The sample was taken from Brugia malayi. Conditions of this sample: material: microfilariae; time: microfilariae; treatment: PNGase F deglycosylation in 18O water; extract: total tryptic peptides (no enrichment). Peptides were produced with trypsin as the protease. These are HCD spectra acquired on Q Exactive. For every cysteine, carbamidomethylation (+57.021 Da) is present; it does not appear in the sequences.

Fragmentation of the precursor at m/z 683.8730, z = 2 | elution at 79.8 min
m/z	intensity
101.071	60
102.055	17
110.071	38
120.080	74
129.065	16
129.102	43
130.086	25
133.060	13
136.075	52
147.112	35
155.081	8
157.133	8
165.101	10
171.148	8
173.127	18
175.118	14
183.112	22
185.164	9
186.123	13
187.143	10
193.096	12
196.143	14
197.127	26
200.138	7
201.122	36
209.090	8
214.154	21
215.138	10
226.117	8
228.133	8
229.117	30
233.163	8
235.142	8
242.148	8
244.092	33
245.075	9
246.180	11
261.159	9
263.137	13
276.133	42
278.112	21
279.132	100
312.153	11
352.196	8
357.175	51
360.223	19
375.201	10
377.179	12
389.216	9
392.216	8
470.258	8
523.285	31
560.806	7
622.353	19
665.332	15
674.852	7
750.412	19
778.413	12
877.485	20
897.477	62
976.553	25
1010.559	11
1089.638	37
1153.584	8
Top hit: LDQIFQVYNVK 0.99
Mods: none
Elemental formula: C64H99N15O18
Matched intensity: 46%
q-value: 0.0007
Protein: Proline dehydrogenase (Bm1845, A0A0H5SCE5)
Residues: 336-346
Labelled peaks: 101.071 imm Q, 120.080 imm F, 129.102 y1-H2O, 130.086 y1-NH3, 136.075 imm Y, 147.112 y1, 201.122 a2, 229.117 b2, 246.180 y2, 357.175 b3, 360.223 y3, 375.201 int(FQV), 377.179 int(VYN), 389.216 int(QIF), 470.258 b4, 523.285 y4, 622.353 y5, 750.412 y6, 897.477 y7, 1010.559 y8